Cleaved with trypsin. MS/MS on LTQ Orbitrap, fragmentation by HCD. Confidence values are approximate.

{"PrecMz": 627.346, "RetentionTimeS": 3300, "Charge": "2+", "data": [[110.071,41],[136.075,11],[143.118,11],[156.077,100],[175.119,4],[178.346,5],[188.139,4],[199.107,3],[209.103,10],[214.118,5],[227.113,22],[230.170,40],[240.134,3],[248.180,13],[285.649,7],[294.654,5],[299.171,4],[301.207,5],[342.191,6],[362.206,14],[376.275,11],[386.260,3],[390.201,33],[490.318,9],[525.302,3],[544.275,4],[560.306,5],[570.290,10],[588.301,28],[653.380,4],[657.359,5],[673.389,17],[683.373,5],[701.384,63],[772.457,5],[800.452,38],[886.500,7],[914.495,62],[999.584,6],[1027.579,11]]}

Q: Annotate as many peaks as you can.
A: 156.077 is y1 +H, 227.113 is y2 +A, 390.201 is b1 +[TMT6plex]-C[Carbamidomethyl], 588.301 is b3 +PT, 701.384 is b4 +L, 800.452 is b5 +V, 914.495 is b6 +N, 1027.579 is b7 +L, 209.103 is y2-H2O, 570.290 is b3-H2O, 683.373 is b4-H2O, 362.206 is a1, 560.306 is a3, 673.389 is a4, 772.457 is a5, 886.500 is a6, 999.584 is a7, 199.107 is int. PT, 214.118 is int. VN, 299.171 is int. NLA, 525.302 is int. PTLVN, 110.071 is immonium H, 230.170 is whole tag

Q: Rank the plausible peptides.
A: [TMT6plex]-C[Carbamidomethyl]PTLVNLAH
Chance of being right: 0.99

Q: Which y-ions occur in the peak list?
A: y1 and y2.

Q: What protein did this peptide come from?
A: Protein furry homolog-like (FRYL, O94915, Homo sapiens), residues 2138 to 2146; it is shared, with other genes numbering 1.

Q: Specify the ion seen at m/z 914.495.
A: At m/z 914.495: b6, corresponding to the first 6 residues (CPTLVN), charge 1+.

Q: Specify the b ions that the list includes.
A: b1, b3, b4, b5, b6 and b7.